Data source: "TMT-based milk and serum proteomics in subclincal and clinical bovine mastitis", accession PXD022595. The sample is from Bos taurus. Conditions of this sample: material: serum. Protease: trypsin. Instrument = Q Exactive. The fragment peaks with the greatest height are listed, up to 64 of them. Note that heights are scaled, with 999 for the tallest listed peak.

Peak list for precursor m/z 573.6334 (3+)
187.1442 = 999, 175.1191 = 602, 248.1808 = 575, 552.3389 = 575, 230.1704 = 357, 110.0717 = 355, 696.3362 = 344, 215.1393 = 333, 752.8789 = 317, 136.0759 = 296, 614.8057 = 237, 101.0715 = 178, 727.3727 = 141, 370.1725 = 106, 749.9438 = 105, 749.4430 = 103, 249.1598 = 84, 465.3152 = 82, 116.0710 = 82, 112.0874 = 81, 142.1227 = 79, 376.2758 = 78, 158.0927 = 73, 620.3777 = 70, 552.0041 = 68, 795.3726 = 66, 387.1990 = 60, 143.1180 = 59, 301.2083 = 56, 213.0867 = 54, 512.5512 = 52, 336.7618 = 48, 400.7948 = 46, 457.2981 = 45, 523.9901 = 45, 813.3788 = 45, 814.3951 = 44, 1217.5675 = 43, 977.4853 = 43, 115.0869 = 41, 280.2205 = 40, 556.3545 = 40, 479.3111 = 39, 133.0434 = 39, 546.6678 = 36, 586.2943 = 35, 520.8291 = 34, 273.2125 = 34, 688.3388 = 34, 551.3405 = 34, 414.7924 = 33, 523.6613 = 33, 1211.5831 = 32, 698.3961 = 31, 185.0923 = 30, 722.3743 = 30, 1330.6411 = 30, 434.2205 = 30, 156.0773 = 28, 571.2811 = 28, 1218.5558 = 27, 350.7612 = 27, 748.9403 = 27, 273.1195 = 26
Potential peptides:
1. TIIYGSSNRPSGVPDR	0.99
Monoisotopic mass: 1717.8747 Da
Mass error: +2.1 ppm
Explained intensity: 48%
Source protein: Ig lamda chain variable region (A0A6B9SBM1)
Location: 49-64
Neutral mass: 1717.878 Da
Order not shown by the fragments: T1-I2, N8-R9, P10-V13, P14-D15
What each peak is:
112.0874	immonium R-NH3
136.0759	immonium Y
158.0927	y1-NH3
175.1191	y1
185.0923	int(PS)
187.1442	a2
213.0867	int(PD)
215.1393	b2
273.1195	y2-NH3
370.1725	y3-NH3
387.1990	y3
586.2943	y11^2+
614.8057	y12^2+
696.3362	y13^2+
722.3743	b7
727.3727	y7
752.8789	y14^2+
1211.5831	y12-NH3